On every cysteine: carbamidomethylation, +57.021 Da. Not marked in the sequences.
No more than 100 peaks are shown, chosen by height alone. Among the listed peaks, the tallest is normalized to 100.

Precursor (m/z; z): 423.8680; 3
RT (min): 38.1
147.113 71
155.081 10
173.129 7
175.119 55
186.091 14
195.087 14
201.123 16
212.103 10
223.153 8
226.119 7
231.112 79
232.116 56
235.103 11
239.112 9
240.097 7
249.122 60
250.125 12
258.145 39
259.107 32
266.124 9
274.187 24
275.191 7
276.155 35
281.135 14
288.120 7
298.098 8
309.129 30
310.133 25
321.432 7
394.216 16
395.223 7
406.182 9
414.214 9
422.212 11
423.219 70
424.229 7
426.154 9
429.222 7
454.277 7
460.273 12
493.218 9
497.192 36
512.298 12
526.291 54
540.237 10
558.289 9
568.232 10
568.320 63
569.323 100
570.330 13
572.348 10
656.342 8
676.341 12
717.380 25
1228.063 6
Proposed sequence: AGHCAPSEAIEK
How sure: 99%
Other contenders: -
PTMs: only the fixed ones; Monoisotopic mass: 1268.5819 Da; Error: +0.2 ppm; Bond coverage: 6 of 11; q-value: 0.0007; From protein: Serine/threonine-protein phosphatase 2A activator (PTPA, Q15257)
Fragment ions:
mz,ion
147.11,y1
258.15,y2-H2O
497.19,b5
276.16,y2
460.27,y4
426.15,b4
414.21,y8-NH3++
266.12,b3
288.12,SEA internal
240.10,b5-H2O++

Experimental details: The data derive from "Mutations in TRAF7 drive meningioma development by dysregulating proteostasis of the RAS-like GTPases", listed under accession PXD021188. Organism(s): Homo sapiens. Proteins were subjected to digestion with trypsin. Measured on Q Exactive HF.